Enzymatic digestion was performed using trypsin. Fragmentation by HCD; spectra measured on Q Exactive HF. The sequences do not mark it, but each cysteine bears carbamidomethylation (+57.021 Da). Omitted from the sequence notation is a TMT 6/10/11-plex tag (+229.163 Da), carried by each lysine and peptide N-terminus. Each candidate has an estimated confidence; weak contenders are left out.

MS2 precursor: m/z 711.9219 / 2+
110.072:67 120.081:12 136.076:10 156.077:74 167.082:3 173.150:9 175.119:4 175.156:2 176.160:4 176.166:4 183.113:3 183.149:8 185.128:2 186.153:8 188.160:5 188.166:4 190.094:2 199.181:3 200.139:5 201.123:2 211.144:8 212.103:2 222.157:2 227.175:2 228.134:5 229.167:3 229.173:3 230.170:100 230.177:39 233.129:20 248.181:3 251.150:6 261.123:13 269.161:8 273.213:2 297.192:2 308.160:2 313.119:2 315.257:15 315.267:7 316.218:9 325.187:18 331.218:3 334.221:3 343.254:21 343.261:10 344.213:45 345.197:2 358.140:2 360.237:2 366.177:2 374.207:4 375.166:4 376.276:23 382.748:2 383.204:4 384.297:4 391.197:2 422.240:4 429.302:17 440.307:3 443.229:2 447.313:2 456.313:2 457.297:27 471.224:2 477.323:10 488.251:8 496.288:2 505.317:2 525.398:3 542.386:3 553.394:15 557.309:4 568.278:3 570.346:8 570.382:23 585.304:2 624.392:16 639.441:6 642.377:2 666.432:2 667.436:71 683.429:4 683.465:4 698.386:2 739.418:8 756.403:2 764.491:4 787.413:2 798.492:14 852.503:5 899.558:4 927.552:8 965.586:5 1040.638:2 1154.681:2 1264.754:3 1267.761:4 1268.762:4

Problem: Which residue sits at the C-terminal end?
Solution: Residue: histidine (H).

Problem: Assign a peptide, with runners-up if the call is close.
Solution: IPLNPYLNLH (99%)

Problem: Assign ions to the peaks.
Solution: 156.077 = y1 +H | 269.161 = y2 +L | 383.204 = y3 +N | 496.288 = y4 +L | 756.403 = y6 +PY | 343.254 = b1 +I | 440.307 = b2 +P | 553.394 = b3 +L | 667.436 = b4 +N | 764.491 = b5 +P | 927.552 = b6 +Y | 1040.638 = b7 +L | 1154.681 = b8 +N | 1267.761 = b9 +L | 251.150 = y2-H2O | 366.177 = y3-NH3 | 315.257 = a1 | 525.398 = a3 | 639.441 = a4 | 899.558 = a6 | 325.187 = int PLN | 374.207 = int PYL | 375.166 = int NPY | 391.197 = int YLN | 422.240 = int PLNP | 488.251 = int LNPY | 585.304 = int PLNPY | 698.386 = int PLNPYL | 110.072 = H immonium | 136.076 = Y immonium | 230.170 = cleaved tag | 1268.762 = b9 iso1

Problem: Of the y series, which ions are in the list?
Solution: y1, y2, y3, y4 and y6.

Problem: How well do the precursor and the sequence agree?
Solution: Against the calculated m/z of 711.9190, the error is +4.1 ppm.

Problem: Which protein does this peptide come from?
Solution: Isoform 2 of Ribonucleoprotein PTB-binding 1 (RAVER1, Q8IY67-2), residues 504 to 513.

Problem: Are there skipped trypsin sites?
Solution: Missed cleavages: none.